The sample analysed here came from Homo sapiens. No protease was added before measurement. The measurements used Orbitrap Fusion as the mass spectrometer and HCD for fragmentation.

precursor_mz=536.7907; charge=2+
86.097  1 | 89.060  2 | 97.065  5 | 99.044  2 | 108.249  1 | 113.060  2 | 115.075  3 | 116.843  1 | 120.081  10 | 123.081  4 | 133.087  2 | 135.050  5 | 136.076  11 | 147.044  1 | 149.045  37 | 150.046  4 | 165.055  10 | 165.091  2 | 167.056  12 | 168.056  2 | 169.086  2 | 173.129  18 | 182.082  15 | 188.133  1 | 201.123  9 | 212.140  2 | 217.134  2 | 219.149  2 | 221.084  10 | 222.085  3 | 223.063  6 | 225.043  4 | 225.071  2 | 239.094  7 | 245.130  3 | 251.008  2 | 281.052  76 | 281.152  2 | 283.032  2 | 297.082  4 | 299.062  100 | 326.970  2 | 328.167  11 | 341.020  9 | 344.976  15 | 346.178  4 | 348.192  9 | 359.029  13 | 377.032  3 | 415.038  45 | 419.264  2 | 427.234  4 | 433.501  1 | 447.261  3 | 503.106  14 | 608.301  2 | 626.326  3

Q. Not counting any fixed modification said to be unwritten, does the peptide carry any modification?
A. None.

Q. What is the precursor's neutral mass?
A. 1071.567 Da, the result of (m/z minus 1.00728) times 2.

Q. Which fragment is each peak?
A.
y1+ +Y 182.08
y2+ +V 281.15
y5+ +PFT 626.33
b2+ +SL 201.12
b3+ +F 348.19
b4+ +V 447.26
y5-H2O+ 608.30
a2+ 173.13
a4+ 419.26
Imm-L/I 86.10
Imm-F 120.08
Imm-Y 136.08

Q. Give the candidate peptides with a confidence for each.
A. {"SLFVPFTVY": "good"}

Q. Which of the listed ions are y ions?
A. y1, y2 and y5.

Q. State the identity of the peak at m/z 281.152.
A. m/z 281.152 is y2+: the last 2 residues (VY), charge 1+.